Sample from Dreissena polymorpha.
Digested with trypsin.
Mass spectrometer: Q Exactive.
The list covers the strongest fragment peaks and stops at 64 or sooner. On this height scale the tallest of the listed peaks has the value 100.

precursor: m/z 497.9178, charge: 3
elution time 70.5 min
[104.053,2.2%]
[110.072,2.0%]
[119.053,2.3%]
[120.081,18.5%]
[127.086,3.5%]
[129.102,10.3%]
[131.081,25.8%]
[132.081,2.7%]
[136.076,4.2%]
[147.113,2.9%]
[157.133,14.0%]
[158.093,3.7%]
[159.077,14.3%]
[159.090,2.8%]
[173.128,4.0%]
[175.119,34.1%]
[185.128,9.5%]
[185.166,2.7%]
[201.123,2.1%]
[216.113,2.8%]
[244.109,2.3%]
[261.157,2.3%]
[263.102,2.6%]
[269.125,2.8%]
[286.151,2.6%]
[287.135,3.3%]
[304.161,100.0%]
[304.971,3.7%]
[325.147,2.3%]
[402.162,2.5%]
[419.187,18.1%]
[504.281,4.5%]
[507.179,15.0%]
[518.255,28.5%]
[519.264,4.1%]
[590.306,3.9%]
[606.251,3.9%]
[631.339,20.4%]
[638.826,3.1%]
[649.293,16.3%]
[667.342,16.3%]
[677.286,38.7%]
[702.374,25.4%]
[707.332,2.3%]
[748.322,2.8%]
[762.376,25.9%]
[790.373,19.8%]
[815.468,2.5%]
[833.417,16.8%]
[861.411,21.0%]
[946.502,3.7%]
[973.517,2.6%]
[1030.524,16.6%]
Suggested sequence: SAGPGDVAIALVDER with a sodium ion in place of a proton (+21.982 Da) (unlocalised)
ID confidence: 90%
Protein: Uncharacterized protein (DPMN_118122, A0A9D4JN80)
Taxon: Dreissena polymorpha
Marked peaks:
131.081 a2+
157.133 int AI-CO
158.093 y1-NH3+
159.077 b2+
175.119 y1+
185.128 int AI
286.151 y2-H2O+
287.135 y2-NH3+
304.161 y2+
402.162 y3-NH3+
419.187 y3+
507.179 b6+
518.255 y4+
590.306 y11++
606.251 b7+
631.339 y5+
638.826 y12++
649.293 a8+
667.342 y13++
677.286 b8+
702.374 y6+
762.376 a9+
790.373 b9+
815.468 y7+
833.417 a10+
861.411 b10+